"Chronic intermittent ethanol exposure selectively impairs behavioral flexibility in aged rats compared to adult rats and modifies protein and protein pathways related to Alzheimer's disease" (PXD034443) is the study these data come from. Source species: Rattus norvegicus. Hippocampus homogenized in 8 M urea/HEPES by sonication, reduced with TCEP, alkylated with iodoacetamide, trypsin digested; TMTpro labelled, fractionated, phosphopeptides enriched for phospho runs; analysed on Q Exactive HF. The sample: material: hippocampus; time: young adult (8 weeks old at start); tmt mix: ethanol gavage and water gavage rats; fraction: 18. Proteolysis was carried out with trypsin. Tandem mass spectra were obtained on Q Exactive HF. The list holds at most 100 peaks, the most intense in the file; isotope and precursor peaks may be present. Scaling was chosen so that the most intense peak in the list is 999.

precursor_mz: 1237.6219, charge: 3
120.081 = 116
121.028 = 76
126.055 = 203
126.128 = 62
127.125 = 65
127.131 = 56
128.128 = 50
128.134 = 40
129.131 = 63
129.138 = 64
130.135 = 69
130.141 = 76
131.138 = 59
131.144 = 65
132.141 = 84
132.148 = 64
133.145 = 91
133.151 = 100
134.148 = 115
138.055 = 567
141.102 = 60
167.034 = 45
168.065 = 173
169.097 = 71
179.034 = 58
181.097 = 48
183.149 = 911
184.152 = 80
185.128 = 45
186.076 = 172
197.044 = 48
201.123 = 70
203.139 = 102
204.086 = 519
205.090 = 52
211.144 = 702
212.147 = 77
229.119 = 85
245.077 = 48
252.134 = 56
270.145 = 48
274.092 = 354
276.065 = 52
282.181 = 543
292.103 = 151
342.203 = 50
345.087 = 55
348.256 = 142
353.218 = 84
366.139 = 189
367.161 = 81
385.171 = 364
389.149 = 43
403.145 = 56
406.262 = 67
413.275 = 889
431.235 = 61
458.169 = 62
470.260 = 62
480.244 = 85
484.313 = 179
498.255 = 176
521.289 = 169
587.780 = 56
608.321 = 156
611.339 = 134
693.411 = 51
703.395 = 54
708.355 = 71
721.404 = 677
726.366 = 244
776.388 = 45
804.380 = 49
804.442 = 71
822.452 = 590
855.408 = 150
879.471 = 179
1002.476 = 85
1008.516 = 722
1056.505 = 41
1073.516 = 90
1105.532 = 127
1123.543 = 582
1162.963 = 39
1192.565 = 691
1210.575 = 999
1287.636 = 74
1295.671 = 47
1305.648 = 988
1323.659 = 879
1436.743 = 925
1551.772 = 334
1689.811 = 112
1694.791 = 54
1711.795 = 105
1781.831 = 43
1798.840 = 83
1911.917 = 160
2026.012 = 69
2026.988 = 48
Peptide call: [+304.2071]-TDSLTGEDSLLDC[+57.0215]SLLSNPTADLLDEFAPIAL
Confidence: 0.99
PTMs: a TMTpro tag on the N-terminus and carbamidomethylation on C13 | Formula: C155[13C]7H261N35[15N]2O59S | Precursor mass error: -0.5 ppm | Explained intensity: 77% | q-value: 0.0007 | Taxon: Rattus norvegicus | Order not fixed by the main ion series: L16-F27, P29-I30, A31-L32
Annotated peaks:
203.139,y2
413.275,y4
484.313,y5
406.262,b1
521.289,b2
608.321,b3
721.404,b4
822.452,b5
879.471,b6
1008.516,b7
1123.543,b8
1210.575,b9
1323.659,b10
1436.743,b11
1551.772,b12
1711.795,b13
1798.840,b14
1911.917,b15
185.128,y2-H2O
703.395,b4-H2O
804.442,b5-H2O
1105.532,b8-H2O
1192.565,b9-H2O
1305.648,b10-H2O
693.411,a4
1295.671,a10
141.102,internal AP-CO
169.097,internal AP
183.149,internal PI-CO
201.123,internal SL
211.144,internal PI
229.119,internal LD
245.077,internal ED
252.134,internal PTA-H2O
270.145,internal PTA
276.065,internal DC[+57.0215]
282.181,internal API
342.203,internal LLD
353.218,internal APIA
385.171,internal PTAD
389.149,internal LDC[+57.0215]
403.145,internal TGED
498.255,internal PTADL
611.339,internal PTADLL
120.081,imm(F)
126.128,tag reporter
127.125,tag reporter
127.131,tag reporter
128.128,tag reporter
128.134,tag reporter
129.131,tag reporter
129.138,tag reporter
130.135,tag reporter
130.141,tag reporter
131.138,tag reporter
131.144,tag reporter
132.141,tag reporter
132.148,tag reporter
133.145,tag reporter
133.151,tag reporter
134.148,tag reporter
184.152,internal PI-CO isotope
212.147,internal PI isotope